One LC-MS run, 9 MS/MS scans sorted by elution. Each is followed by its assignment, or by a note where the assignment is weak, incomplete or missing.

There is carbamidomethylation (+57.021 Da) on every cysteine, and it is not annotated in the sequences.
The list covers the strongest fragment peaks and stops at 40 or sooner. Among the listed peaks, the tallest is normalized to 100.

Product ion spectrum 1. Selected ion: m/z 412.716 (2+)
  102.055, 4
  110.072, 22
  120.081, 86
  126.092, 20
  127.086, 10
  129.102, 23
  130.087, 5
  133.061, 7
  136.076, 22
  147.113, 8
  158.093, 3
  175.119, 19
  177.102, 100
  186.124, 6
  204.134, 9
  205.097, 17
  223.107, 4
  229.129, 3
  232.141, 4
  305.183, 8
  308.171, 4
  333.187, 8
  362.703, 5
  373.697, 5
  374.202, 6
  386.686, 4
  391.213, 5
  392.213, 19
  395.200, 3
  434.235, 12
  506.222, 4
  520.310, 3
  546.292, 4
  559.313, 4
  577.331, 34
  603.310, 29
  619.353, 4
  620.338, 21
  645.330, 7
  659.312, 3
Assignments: none made
Top candidate: unidentified

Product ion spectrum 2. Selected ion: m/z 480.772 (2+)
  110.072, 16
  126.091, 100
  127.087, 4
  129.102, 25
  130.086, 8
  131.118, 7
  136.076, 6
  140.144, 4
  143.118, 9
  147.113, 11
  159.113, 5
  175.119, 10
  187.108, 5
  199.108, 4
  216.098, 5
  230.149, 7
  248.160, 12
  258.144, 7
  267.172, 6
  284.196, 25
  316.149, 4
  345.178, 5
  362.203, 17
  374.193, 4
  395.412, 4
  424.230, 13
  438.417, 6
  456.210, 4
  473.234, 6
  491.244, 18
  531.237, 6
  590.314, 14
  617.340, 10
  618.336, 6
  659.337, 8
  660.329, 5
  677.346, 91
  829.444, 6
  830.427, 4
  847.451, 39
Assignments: 175.119 y1; 617.340 y7; 126.091 immonium K(ac)-NH3; 143.118 immonium K(ac)
Top candidate: TAK[Acetyl]SAAAAAR picked at isotope +1 (confidence 20%); alternatively GLTARWEK (confidence 10%); alternatively other (confidence 70%)

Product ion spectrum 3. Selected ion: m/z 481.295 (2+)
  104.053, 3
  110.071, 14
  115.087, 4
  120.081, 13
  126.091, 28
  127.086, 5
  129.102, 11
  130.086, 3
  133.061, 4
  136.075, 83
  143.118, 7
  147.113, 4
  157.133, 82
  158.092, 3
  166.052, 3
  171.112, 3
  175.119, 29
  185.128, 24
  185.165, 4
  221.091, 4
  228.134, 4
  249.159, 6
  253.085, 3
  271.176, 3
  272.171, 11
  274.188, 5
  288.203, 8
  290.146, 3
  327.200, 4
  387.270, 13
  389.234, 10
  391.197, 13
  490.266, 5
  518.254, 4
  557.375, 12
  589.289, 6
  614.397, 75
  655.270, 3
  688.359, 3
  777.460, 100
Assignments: 175.119 y1; 288.203 y2; 387.270 y3; 557.375 y4; 614.397 y5; 777.460 y6; 389.234 y6²⁺; 185.128 b2; 158.092 y1-NH3; 271.176 y2-NH3; 157.133 a2; 221.091 YG internal; 228.134 GK[Acetyl] internal; 327.200 GK[Acetyl]V internal; 391.197 YGK[Acetyl] internal; 490.266 YGK[Acetyl]V internal; 126.091 immonium K(ac)-NH3; 136.075 immonium Y; 143.118 immonium K(ac)
Top candidate: ALYGK[Acetyl]VIR (confidence 99%)
Termini: one end was not made by the enzyme

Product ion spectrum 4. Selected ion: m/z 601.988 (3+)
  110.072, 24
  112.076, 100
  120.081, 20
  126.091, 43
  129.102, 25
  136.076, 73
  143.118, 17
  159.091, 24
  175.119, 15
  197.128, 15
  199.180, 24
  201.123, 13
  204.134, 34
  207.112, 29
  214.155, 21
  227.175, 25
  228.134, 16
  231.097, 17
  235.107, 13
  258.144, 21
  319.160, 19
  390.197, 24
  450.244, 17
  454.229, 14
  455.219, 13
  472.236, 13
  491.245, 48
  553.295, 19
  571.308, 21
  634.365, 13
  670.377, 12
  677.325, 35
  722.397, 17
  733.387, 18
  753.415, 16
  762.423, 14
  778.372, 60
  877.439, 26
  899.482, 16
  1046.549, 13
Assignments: 204.134 y2; 319.160 y3; 390.197 y4; 491.245 y5; 677.325 y6; 778.372 y7; 877.439 y8; 472.236 b4; 571.308 b5; 670.377 b6; 129.102 y1-H2O; 454.229 b4-H2O; 553.295 b5-H2O; 753.415 b7-H2O; 214.155 a2; 201.123 VT internal; 231.097 TE internal; 258.144 TK[Formyl] internal; 159.091 immonium W
Top candidate: QITEVVTK[Formyl]VTWTADGK (confidence 90%)

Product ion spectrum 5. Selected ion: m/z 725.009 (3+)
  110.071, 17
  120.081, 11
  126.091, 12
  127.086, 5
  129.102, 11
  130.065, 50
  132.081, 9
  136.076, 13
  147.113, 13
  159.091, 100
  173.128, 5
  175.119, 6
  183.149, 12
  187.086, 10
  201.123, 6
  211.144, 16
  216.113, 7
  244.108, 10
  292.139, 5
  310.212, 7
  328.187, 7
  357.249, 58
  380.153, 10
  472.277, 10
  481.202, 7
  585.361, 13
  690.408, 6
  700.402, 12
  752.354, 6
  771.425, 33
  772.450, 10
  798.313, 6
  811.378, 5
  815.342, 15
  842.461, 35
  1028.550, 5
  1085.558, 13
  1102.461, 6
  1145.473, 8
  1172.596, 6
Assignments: 147.113 y1; 357.249 y3; 472.277 y4; 585.361 y5; 771.425 y7; 842.461 y8; 1028.550 y9; 1085.558 y10; 1172.596 y11; 815.342 b6; 1145.473 b9; 129.102 y1-H2O; 292.139 b2-NH3; 798.313 b6-NH3; 183.149 PL-CO internal; 211.144 PL internal; 216.113 GW-CO internal; 244.108 GW internal; 110.071 immonium H; 136.076 immonium Y; 159.091 immonium W
Top candidate: K[Carbamyl]HNNYDWSGWAADLDPLK (confidence 85%); alternatively other (confidence 15%)

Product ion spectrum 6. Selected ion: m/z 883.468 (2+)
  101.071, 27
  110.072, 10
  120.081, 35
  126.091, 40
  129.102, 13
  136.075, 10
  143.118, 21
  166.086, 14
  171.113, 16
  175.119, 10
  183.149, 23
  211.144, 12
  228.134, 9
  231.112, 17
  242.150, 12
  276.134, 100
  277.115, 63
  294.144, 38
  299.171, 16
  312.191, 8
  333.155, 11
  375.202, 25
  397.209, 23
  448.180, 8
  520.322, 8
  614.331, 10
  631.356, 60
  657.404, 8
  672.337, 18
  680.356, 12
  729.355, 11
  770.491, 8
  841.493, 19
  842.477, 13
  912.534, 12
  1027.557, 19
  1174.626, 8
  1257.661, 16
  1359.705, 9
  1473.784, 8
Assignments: 166.086 y1; 294.144 y2; 299.171 b2; 631.356 b5; 841.493 b7; 912.534 b8; 1027.557 b9; 1174.626 b10; 1359.705 b12; 680.356 b12²⁺; 276.134 y2-H2O; 277.115 y2-NH3; 614.331 b5-NH3; 143.118 a1; 171.113 GI internal; 183.149 PI-CO internal; 211.144 PI internal; 242.150 IQ internal; 333.155 QFG internal; 397.209 PIAD internal; 448.180 DFQG internal; 672.337 PIADFQ internal; 101.071 immonium Q; 120.081 immonium F; 126.091 immonium K(ac)-NH3
Top candidate: K[Acetyl]QFGKPIADFQGIQF (confidence 70%); alternatively KQFGK[Acetyl]PIADFQGIQF (confidence 25%)

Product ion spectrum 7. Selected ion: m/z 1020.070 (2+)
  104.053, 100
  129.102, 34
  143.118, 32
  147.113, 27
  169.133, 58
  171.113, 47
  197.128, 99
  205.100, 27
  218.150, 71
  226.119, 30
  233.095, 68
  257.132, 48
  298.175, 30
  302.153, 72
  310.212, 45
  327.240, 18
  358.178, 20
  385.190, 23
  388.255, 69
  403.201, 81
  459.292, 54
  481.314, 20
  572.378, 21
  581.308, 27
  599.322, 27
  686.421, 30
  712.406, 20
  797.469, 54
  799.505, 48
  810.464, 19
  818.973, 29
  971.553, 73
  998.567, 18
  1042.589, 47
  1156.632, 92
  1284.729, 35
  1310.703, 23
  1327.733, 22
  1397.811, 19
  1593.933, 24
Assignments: 147.113 y1; 218.150 y2; 388.255 y4; 459.292 y5; 572.378 y6; 686.421 y7; 799.505 y8; 971.553 y10; 1042.589 y11; 1156.632 y12; 1327.733 y13; 818.973 y16²⁺; 171.113 b2; 302.153 b3; 403.201 b4; 599.322 b6; 712.406 b7; 129.102 y1-H2O; 1310.703 y13-NH3; 810.464 y16-NH3²⁺; 385.190 b4-H2O; 581.308 b6-H2O; 143.118 a2; 169.133 PV-CO internal; 197.128 PV internal; 205.100 MT-CO internal; 233.095 MT internal; 298.175 TPV internal; 310.212 PVI internal; 481.314 PVIK[Carbamyl] internal; 104.053 immonium M
Top candidate: GLMTPVIK[Carbamyl]NAGDLNLAGIAK (confidence 90%)

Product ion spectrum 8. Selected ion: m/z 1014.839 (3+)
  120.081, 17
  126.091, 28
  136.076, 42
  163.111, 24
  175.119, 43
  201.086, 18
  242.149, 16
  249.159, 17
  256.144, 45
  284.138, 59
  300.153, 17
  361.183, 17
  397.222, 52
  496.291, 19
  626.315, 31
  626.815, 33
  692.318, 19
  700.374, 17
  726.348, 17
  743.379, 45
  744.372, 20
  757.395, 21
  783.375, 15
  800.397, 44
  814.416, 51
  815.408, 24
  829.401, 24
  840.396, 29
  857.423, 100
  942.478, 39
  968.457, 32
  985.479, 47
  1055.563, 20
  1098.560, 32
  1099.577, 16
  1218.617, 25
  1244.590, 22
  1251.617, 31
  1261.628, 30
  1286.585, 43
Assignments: 175.119 y1; 829.401 y7; 942.478 y8; 1251.617 y11; 626.315 y11²⁺; 815.408 b14²⁺; 284.138 b2-H2O; 397.222 b3-H2O; 300.153 LDA internal; 126.091 immonium K(ac)-NH3; 136.076 immonium Y; 626.815 y11²⁺ 13C
Top candidate: K[Acetyl]MLDEYGLDPALLQCPPDLPLDAEER picked at isotope +2 (confidence 60%); alternatively other (confidence 40%)

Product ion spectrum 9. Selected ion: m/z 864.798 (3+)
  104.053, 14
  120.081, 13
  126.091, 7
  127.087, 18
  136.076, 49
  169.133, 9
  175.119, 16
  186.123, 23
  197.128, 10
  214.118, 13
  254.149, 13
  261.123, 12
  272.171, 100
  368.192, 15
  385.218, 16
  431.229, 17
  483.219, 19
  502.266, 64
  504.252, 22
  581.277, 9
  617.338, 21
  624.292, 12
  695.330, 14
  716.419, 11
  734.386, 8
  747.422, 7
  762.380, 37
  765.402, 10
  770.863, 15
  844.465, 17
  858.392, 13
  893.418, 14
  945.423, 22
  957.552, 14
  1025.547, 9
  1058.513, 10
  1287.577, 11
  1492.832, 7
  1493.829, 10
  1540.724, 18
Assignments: 175.119 y1; 272.171 y2; 581.277 y5; 765.402 y7; 1025.547 y9; 1492.832 y14; 214.118 b2; 385.218 b3; 431.229 y8-NH3²⁺; 368.192 b3-NH3; 186.123 a2; 120.081 immonium F; 1493.829 y14 13C
Top candidate: NVK[Carbamyl]TGELSDLPVTGLFIAIGHDPR (confidence 40%); alternatively other (confidence 60%)

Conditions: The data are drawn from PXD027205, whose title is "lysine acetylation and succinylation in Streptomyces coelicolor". Organism of origin: Streptomyces coelicolor. Experimental condition: strain: M145; material: mycelium cells; medium: TSB with 50 mM glucose; time: log phase, 2 days. Cleaved with trypsin. These are HCD spectra acquired on Q Exactive HF-X.